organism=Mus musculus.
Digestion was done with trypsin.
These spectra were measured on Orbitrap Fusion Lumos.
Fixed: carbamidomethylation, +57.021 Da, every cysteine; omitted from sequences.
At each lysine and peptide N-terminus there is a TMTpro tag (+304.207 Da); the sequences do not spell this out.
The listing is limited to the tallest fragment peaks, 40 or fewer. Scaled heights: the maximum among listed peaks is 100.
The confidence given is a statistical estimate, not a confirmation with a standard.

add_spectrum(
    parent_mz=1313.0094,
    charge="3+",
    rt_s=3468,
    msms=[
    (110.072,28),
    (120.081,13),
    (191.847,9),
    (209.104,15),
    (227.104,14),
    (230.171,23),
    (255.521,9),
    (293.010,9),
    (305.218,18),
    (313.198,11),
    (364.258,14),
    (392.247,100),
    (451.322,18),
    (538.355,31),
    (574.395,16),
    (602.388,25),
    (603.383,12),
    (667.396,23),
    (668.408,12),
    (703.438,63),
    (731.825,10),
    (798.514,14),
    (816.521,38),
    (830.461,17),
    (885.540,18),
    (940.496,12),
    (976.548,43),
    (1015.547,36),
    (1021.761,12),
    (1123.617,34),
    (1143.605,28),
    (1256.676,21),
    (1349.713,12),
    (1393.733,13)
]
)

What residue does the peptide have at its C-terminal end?
K, lysine.

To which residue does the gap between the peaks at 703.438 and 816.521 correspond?
The residue mass of leucine or isoleucine (L/I) is 113.084, which matches the gap of 113.083.

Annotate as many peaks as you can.
b1 392.247
b4 703.438
b6 976.548
b5 816.521
y6 1015.547
b7 1123.617
y2 538.355
y7 1143.605
imm. H 110.072
b3 602.388
y3 667.396
y8 1256.676
y1 451.322
tag ion 305.218
y4 830.461
a3 574.395
int AH 209.104
b5-H2O 798.514
a1 364.258
int PE 227.104
imm. F 120.081
y9 1393.733
y5-H2O 940.496
b9 1349.713

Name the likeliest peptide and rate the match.
SPLTICFPEYTGPSAFTEAVAHIQGQYESK
Chance of being right: 99%
Lower-ranked matches: none close

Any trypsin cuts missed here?
No missed sites.

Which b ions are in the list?
b1, b3, b4, b5, b6, b7 and b9.

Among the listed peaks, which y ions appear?
y1, y2, y3, y4, y6, y7, y8 and y9.